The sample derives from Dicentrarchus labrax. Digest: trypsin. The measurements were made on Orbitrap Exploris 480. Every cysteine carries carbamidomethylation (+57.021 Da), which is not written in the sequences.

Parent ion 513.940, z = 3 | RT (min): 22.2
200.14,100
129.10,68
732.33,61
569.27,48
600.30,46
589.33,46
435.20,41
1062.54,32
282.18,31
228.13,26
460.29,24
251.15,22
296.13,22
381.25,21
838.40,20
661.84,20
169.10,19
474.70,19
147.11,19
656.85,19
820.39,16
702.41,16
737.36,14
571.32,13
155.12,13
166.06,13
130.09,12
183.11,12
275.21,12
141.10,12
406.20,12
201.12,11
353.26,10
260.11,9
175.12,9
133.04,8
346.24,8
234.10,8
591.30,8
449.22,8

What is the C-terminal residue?
It is lysine (K).

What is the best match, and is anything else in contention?
NIIHGSDTLENAKK
P(correct): 99%

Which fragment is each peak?
200.14: a2, 129.10: y1-H2O, 600.30: y11++, 589.33: y5, 1062.54: y10, 228.13: b2, 460.29: y4, 251.15: int. IH, 838.40: b8, 147.11: y1, 656.85: y12++, 820.39: b8-H2O, 702.41: y6, 737.36: b7, 571.32: y5-H2O, 130.09: y1-NH3, 275.21: y2, 346.24: y3, 591.30: y11-H2O++

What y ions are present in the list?
y1, y2, y3, y4, y5, y6, y10, y11 and y12.

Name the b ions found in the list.
b2, b7 and b8.

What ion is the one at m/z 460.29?
Ion y4 is the peak at m/z 460.29: the last 4 residues (NAKK), charge 1+.

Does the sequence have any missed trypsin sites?
Uncut after K13; total 1.